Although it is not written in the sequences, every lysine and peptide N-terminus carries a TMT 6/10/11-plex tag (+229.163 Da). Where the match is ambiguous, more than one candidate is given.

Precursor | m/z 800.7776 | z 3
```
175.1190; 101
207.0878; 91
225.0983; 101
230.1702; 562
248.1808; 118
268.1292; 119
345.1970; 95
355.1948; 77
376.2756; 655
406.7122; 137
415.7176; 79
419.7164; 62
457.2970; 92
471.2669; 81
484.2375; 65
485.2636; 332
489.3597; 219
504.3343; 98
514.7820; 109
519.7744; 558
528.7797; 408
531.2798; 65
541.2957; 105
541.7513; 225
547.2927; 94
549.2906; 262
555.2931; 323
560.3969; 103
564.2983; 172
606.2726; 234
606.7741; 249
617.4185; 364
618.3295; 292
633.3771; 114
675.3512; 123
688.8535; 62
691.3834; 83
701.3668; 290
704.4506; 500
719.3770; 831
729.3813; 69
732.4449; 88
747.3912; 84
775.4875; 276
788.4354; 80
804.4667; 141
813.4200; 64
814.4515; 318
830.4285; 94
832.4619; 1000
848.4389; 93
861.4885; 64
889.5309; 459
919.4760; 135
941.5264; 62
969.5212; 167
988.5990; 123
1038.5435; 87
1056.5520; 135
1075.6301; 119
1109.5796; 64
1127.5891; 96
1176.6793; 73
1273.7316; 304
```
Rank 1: DTTATLHSAPTSVNASGAIK (99%)
Formula: C97[13C]8H176N26[15N]2O35; Precursor error: +2.0 ppm; Protein: Mitoferrin (mfrn, Q9VAY3); Protein positions: 327-346; Organism: Drosophila melanogaster
Fragment assignments: y1 at 376.2756; y2 at 489.3597; y3 at 560.3969; y4 at 617.4185; y5 at 704.4506; y6 at 775.4875; y7 at 889.5309; y8 at 988.5990; y9 at 1075.6301; y10 at 1176.6793; y11 at 1273.7316; b1 at 345.1970; b3 at 547.2927; b4 at 618.3295; b5 at 719.3770; b6 at 832.4619; b7 at 969.5212; b7^2+ at 485.2636; b8 at 1056.5520; b8^2+ at 528.7797; b9 at 1127.5891; b9^2+ at 564.2983; b14^2+ at 813.4200; b5-H2O at 701.3668; b6-H2O at 814.4515; b8-H2O at 1038.5435; b8-H2O^2+ at 519.7744; b9-H2O at 1109.5796; b9-H2O^2+ at 555.2931; b13-H2O^2+ at 747.3912; a5 at 691.3834; a6 at 804.4667; a7 at 941.5264; internal HS-H2O at 207.0878; internal HS at 225.0983; cleaved tag at 230.1702

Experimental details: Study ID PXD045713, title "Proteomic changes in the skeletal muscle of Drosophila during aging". Species of origin: Drosophila melanogaster. Experimental condition: run type: fraction series; strain: w1118; material: thorax (skeletal muscle), male; mixed conditions: age 1 week and 8 weeks; fraction: 15. Proteolysis was carried out with trypsin. These are HCD spectra acquired on Orbitrap Fusion.